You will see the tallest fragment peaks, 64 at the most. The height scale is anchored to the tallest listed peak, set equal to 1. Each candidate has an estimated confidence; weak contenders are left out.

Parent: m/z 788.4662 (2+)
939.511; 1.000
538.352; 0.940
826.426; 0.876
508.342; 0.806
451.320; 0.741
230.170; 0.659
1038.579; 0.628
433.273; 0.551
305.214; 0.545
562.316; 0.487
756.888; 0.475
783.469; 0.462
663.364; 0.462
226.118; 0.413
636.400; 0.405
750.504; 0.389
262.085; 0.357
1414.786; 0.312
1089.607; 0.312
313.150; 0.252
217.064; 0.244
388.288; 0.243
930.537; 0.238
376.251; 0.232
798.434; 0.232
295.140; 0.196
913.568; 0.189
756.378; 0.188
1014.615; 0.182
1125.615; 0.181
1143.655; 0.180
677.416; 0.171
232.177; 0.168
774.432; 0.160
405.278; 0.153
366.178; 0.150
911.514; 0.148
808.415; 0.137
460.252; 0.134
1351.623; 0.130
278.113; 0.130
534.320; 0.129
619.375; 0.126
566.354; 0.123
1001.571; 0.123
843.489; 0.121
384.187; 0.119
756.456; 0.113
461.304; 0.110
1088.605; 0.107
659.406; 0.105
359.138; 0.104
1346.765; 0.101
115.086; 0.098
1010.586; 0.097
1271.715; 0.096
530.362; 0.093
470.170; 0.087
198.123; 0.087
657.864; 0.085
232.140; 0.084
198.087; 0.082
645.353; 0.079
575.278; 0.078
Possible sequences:
- [+304.2071]-QETYLVSK[+304.2071], 99%
Mods: a TMTpro tag on the N-terminus and a TMTpro tag on K8; Molecular formula: C59[13C]14H120N12[15N]4O21; Mass error: +0.9 ppm; Explained intensity: 48%; Protein match: DmX-like protein 1 (Dmxl1, Q6PNC0); Location: 1119-1126; Protein's organism: Mus musculus; Order taken from the database: none
What each peak is: 305.214 is tag ion, 405.278 is a(1), 433.273 is b(1), 451.320 is y(1), 534.320 is a(2), 538.352 is y(2), 562.316 is b(2), 645.353 is b(3)-H2O, 663.364 is b(3), 750.504 is y(4), 798.434 is a(4), 808.415 is b(4)-H2O, 826.426 is b(4), 911.514 is a(5), 913.568 is y(5), 939.511 is b(5), 1010.586 is a(6), 1014.615 is y(6), 1038.579 is b(6), 1125.615 is b(7), 1143.655 is y(7)

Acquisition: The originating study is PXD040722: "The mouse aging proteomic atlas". Species: Mus musculus. Recorded for this sample: strain: C57BL/6J; genotype: wild type; mixed in run: ages 6, 15, 24 and 30 months. Peptides were generated by digestion with trypsin. These spectra were measured on Orbitrap Fusion Lumos.